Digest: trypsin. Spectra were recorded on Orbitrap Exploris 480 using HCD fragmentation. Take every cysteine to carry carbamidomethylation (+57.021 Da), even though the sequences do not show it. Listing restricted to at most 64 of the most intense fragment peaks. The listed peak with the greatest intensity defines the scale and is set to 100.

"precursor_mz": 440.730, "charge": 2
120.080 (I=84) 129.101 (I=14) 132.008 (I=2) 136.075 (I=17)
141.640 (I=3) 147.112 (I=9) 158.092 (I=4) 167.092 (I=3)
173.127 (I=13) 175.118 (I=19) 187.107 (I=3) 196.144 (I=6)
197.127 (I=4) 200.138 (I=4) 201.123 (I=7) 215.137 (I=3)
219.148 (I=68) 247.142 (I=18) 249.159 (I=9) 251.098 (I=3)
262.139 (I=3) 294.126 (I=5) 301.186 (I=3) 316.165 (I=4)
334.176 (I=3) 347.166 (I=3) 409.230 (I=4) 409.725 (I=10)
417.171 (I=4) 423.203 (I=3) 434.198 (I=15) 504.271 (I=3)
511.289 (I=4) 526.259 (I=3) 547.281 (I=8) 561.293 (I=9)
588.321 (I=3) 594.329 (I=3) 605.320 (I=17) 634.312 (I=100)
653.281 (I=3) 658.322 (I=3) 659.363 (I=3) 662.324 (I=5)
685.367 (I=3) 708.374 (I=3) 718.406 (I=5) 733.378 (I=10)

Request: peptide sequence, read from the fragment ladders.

Precursor m/z 440.730, charge 2+, neutral mass 879.445 Da.

y ladder as read from the C-terminus, with water plus a proton (19.018) as the base:
y1 175.118: +156.100 = R
y3 347.166: +172.048 = maybe D + G; order not shown
y4 434.198: +87.032 = S
y5 547.281: +113.083 = L/I
y6 634.312: +87.031 = S
y7 733.378: +99.066 = V
Mass difference, last y ion to MH+: 147.07 = F

Series: b; read from: N-terminus; start: a proton (1.007):
b2 247.142: +246.135 = maybe F + V; order not shown
b3 334.176: +87.034 = S

What the steps support is FVSLS[gap 172.048]R; they leave the rest open. L stands for leucine or isoleucine, which have the same mass.

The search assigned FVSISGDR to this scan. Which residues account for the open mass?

172.048: GD, 172.048 by calculation
The peptide's calculated mass is 879.445 Da.

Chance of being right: 99%
Ions assigned: 120.080 [imm. F] | 158.092 [y1-NH3] | 173.127 [int(SI-CO)] | 175.118 [y1] | 187.107 [int(VS)] | 201.123 [int(SI)] | 219.148 [a2] | 247.142 [b2] | 316.165 [b3-H2O] | 334.176 [b3] | 347.166 [y3] | 417.171 [y4-NH3] | 434.198 [y4] | 547.281 [y5] | 634.312 [y6] | 733.378 [y7]